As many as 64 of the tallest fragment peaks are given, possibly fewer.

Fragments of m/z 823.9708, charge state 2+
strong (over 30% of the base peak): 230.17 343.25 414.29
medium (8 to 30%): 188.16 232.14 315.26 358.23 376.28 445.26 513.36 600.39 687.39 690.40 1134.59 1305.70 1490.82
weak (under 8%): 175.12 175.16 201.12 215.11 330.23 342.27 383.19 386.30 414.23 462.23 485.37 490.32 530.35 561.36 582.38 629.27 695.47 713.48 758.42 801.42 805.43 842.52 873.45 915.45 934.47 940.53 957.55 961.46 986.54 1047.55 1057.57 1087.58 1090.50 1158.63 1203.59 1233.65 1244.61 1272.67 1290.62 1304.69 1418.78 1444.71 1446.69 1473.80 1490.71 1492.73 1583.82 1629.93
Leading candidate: (+229.16)-IAVSIEDEANK(+229.16)
P(correct): 99%
Elemental formula: C66[13C]8H125N15[15N]2O24 | Theoretical neutral mass: 1645.9292 Da | Error: -1.3 ppm | Matched intensity: 59% | Cleavages seen: 10 of 10 | From protein: Constitutive coactivator of PPAR-gamma-like protein 1 (FAM120A, Q6A0A9) | Location: 581-591 | Taxon: Mus musculus
Matched peaks: [(201.12, "int(SI)"), (230.17, "tag ion"), (315.26, "a1"), (343.25, "b1"), (376.28, "y1"), (386.30, "a2"), (414.29, "b2"), (485.37, "a3"), (490.32, "y2"), (513.36, "b3"), (561.36, "y3"), (582.38, "b4-H2O"), (600.39, "b4"), (690.40, "y4"), (695.47, "b5-H2O"), (713.48, "b5"), (805.43, "y5"), (842.52, "b6"), (934.47, "y6"), (957.55, "b7"), (1047.55, "y7"), (1134.59, "y8"), (1233.65, "y9"), (1304.69, "y10")]

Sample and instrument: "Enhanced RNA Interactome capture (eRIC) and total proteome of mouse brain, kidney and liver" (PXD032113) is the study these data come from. Organism(s): Mus musculus. Conditions of this sample: strain: C57BL/6J; genotype: wild type. Peptides were generated by digestion with trypsin. Instrument used: Orbitrap Fusion Lumos.